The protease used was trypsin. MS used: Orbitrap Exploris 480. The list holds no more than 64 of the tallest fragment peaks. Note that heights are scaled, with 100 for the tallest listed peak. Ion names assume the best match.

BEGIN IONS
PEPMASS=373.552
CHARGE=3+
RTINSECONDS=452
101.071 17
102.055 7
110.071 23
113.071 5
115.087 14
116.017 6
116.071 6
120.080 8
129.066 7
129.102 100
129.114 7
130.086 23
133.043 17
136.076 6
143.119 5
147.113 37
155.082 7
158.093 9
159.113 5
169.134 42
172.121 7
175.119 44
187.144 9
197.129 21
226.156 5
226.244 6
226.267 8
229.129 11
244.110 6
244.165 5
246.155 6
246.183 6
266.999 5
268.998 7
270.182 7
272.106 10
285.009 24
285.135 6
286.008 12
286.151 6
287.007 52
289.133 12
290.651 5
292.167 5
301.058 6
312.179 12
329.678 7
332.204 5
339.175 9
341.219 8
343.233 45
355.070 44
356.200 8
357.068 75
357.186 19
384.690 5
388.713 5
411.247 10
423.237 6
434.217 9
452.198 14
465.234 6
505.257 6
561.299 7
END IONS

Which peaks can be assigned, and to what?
{"y1-H2O": 129.102, "y3": 343.233, "y1": 147.113, "y1-NH3": 130.086, "a1": 133.043, "b3": 452.198, "b2": 289.133, "b2-NH3": 272.106, "b5^2": 339.175, "y3^2": 172.121, "y5^2": 270.182, "y2": 246.183, "imm(Y)": 136.076, "b6^2": 388.713, "b4^2": 290.651}

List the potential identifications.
{"C[Carbamidomethyl]KYKPVPVK": "99%"}

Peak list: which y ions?
y1, y2, y3 and y5.

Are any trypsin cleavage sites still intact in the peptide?
The missed-cleavage count is 1, with no cut after K2.

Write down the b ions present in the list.
b2, b3, b4, b5 and b6.

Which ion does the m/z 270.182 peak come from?
The signal at m/z 270.182 is annotated y5^2: the last 5 residues (PVPVK), charge 2+.